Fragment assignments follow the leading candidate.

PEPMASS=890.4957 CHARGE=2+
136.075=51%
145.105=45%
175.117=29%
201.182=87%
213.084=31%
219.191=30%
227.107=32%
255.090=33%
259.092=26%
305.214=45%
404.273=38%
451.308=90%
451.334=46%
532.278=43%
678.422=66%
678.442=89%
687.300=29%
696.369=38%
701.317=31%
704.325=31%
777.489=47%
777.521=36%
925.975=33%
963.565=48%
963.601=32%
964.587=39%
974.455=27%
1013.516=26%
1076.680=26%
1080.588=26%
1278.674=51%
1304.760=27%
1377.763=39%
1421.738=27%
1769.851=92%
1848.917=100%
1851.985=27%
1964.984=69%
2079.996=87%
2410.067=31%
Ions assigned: cleaved tag (305.214) | y3 (678.442) | b6-17 (687.300) | b6 (704.325) | y4 (777.521) | y5 (963.601) | y6 (1076.680) | y8 (1304.760)
Candidate: IFNTNNLWVNLK(itraq8) - highly likely, 90%
PTMs: an iTRAQ 8-plex tag on K12; Formula: C76[13C]7H130N21[15N]O21; Monoisotopic mass: 1778.9986 Da; Intensity explained: 17%

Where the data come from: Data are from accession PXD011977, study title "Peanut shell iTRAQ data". The material is from Arachis hypogaea. Conditions of this sample: run type: fraction series; material: shell; extract: high-pH reversed-phase peptide fraction; itraq channels: mixed treatment conditions. Enzymatic digestion was performed using trypsin. The experiment used TripleTOF 5600 as its mass spectrometer.